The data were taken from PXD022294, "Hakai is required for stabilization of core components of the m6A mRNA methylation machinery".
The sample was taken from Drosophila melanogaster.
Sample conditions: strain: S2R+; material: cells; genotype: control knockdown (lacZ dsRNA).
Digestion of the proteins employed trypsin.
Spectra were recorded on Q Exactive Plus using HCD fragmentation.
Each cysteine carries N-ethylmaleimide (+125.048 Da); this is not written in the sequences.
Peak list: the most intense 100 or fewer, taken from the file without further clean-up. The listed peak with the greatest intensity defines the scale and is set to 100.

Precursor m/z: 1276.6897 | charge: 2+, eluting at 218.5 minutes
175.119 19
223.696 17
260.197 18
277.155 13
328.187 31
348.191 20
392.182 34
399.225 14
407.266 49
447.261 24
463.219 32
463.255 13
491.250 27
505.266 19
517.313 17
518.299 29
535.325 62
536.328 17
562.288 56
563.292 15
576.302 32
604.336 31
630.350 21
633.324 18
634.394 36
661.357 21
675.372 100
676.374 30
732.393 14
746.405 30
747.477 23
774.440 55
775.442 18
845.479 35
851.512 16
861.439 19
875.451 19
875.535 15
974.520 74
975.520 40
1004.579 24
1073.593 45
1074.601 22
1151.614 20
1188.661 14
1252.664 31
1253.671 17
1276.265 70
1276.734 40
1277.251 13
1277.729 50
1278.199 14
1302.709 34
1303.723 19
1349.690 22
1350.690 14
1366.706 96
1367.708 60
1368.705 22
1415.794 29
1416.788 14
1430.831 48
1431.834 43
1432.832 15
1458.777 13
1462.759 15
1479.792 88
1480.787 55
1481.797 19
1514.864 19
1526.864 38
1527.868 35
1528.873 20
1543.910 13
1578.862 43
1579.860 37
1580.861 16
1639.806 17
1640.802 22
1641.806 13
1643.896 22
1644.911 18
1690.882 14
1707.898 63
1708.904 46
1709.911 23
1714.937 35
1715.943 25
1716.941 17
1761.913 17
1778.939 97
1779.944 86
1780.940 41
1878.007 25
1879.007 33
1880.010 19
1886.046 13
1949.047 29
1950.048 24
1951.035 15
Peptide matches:
1. VLDYLAVAEVINTM(ox)EQLVQFLK, very strong
Modified residues: oxidation on M14
Precursor mass error: +1.6 ppm
Intensity explained: 74%
Cleavages seen: 18 of 21
Protein match: Vinculin (Vinc, O46037)
Order not fixed by the main ion series: V1-D3, L21-K22
What each peak is:
- y_2, 260.197
- y_3, 407.266
- y_4, 535.325
- y_5, 634.394
- y_6, 747.477
- y_7, 875.535
- y_8, 1004.579
- y_9, 1151.614
- y_10, 1252.664
- y_11, 1366.706
- y_12, 1479.792
- y_13, 1578.862
- y_14, 1707.898
- y_15, 1778.939
- y_16, 1878.007
- y_17, 1949.047
- b_3, 328.187
- b_4, 491.250
- b_5, 604.336
- b_6, 675.372
- b_7, 774.440
- b_8, 845.479
- b_9, 974.520
- b_10, 1073.593
- y_4-H2O, 517.313
- y_4-NH3, 518.299
- y_10-CH4SO, 1188.661
- y_11-CH4SO, 1302.709
- y_11-NH3, 1349.690
- y_12-CH4SO, 1415.794
- y_12-NH3, 1462.759
- y_13-CH4SO, 1514.864
- y_14-CH4SO, 1643.896
- y_14-NH3, 1690.882
- y_15-CH4SO, 1714.937
- y_15-NH3, 1761.913
- a_4, 463.255
- int. YL, 277.155
- int. YLA, 348.191
- int. LDY, 392.182
- int. VAEV, 399.225
- int. YLAV, 447.261
- int. DYLA, 463.219
- int. LDYL, 505.266
- y_4 13C, 536.328
- b_6 13C, 676.374
- b_7 13C, 775.442
- b_9 13C, 975.520
- b_10 13C, 1074.601
- y_10 13C, 1253.671
- y_11-CH4SO 13C, 1303.723
- y_11-NH3 13C, 1350.690
- y_11 13C, 1367.708
- y_11 13C2, 1368.705
- y_12-CH4SO 13C, 1416.788
- y_12 13C, 1480.787
- y_12 13C2, 1481.797
- y_13 13C, 1579.860
- y_13 13C2, 1580.861
- y_14-CH4SO 13C, 1644.911
- y_14 13C, 1708.904
- y_14 13C2, 1709.911
- y_15-CH4SO 13C, 1715.943
- y_15-CH4SO 13C2, 1716.941
- y_15 13C, 1779.944
- y_15 13C2, 1780.940
- y_16 13C, 1879.007
- y_16 13C2, 1880.010
- y_17 13C, 1950.048